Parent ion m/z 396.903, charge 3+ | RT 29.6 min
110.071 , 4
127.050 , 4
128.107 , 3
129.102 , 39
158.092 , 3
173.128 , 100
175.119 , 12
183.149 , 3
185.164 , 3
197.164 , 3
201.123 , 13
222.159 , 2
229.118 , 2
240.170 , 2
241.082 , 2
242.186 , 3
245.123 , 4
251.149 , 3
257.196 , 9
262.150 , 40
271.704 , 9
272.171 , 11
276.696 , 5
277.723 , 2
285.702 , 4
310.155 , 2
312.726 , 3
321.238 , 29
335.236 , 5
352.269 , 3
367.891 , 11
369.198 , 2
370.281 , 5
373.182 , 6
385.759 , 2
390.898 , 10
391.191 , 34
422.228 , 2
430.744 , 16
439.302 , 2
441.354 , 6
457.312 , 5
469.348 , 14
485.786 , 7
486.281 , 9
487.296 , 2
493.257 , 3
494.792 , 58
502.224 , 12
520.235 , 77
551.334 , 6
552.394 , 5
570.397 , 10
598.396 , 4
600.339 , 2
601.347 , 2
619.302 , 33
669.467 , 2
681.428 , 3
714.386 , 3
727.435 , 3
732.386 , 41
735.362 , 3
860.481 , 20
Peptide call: SLKKLVEESR
P(correct): 0.99
Calculated mass: 1187.6874 Da; Bond coverage: 9 of 9; Protein match: Ras suppressor protein 1 (RSU1, Q15404); Taxon: Homo sapiens; Neutral mass: 1187.687 Da
Peak annotations: 158.092 [y1-NH3]; 173.128 [a2]; 175.119 [y1]; 201.123 [b2]; 229.118 [internal VE]; 242.186 [internal LK]; 245.123 [y2-NH3]; 257.196 [internal KK]; 262.150 [y2]; 276.696 [b5-H2O²⁺]; 285.702 [b5²⁺]; 310.155 [y5²⁺]; 335.236 [b6²⁺]; 367.891 [y9³⁺]; 370.281 [internal LKK]; 373.182 [y3-H2O]; 390.898 [parent-H2O³⁺]; 391.191 [y3]; 422.228 [y7-NH3²⁺]; 430.744 [y7²⁺]; 439.302 [b4-H2O]; 457.312 [b4]; 469.348 [internal KKLV]; 485.786 [y8-H2O²⁺]; 486.281 [y8-NH3²⁺]; 494.792 [y8²⁺]; 502.224 [y4-H2O]; 520.235 [y4]; 551.334 [y9²⁺]; 570.397 [b5]; 619.302 [y5]; 669.467 [b6]; 732.386 [y6]; 860.481 [y7]

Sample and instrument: Organism of origin: Homo sapiens. Proteins were cut into peptides with trypsin. For these spectra the fragmentation method was HCD.